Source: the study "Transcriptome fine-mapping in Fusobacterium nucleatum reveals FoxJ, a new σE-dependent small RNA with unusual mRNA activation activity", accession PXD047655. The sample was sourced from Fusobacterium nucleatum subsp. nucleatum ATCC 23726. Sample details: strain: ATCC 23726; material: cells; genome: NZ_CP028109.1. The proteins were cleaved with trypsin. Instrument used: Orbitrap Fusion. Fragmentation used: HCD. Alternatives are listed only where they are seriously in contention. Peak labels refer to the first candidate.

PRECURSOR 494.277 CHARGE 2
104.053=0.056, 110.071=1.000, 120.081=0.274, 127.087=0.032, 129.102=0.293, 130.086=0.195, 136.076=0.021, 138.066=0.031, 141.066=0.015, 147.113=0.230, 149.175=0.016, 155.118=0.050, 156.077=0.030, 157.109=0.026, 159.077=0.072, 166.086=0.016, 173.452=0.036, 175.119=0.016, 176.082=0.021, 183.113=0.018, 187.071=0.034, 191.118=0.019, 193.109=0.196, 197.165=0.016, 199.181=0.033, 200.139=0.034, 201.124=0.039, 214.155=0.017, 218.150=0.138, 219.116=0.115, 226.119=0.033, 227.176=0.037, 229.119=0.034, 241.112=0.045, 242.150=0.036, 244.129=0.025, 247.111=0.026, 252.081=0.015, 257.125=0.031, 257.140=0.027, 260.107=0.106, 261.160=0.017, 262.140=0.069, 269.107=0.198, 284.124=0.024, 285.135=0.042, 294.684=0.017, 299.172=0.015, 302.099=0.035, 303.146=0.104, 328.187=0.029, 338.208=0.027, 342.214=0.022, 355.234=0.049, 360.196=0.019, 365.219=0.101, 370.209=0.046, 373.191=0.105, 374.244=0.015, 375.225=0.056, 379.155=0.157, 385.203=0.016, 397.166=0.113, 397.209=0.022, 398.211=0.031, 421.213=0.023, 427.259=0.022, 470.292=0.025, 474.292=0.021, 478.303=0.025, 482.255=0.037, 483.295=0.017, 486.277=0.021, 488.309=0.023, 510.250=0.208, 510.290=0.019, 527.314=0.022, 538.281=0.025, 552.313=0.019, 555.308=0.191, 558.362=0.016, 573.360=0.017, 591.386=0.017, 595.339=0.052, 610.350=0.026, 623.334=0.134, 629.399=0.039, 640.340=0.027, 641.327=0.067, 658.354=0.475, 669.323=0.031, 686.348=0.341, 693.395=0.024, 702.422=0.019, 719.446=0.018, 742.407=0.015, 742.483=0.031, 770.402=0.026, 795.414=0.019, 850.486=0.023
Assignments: y1 (147.113); y2 (218.150); y3 (365.219); y4 (478.303); y5 (591.386); y6 (719.446); y7 (850.486); b2 (269.107); b3 (397.166); b4 (510.250); b5 (623.334); b6 (770.402); y1-H2O (129.102); y1-NH3 (130.086); y2-H2O (200.139); y2-NH3 (201.124); y6-NH3 (702.422); b3-H2O (379.155); a2 (241.112); a4 (482.255); a5 (595.339); a6 (742.407); internal LL-CO (199.181); internal QL-CO (214.155); internal LL (227.176); internal QL (242.150); internal MQ (260.107); internal LF (261.160); internal QLL (355.234); internal MQL (373.191); internal LLF (374.244); internal MQLL (486.277); immonium M (104.053); immonium H (110.071); immonium F (120.081)
Best hit: HMQLLFAK - near certain
Modifications: none; Calculated monoisotopic mass: 986.5372 Da; Share of listed intensity explained: 56%; Cleavages seen: 7 of 7; Source protein: Fructose-1,6-bisphosphatase class 3 (fbp, Q8RFB5); Organism: Fusobacterium nucleatum; Measured neutral mass: 986.539 Da; Order taken from the database: none
Likely co-fragmented peptide: DADLVVLDK, 2+, precursor 494.27. Ions: b2 (187.071); y2 (262.140); b3 (302.099); y3 (375.225); y4 (474.292); y5 (573.360)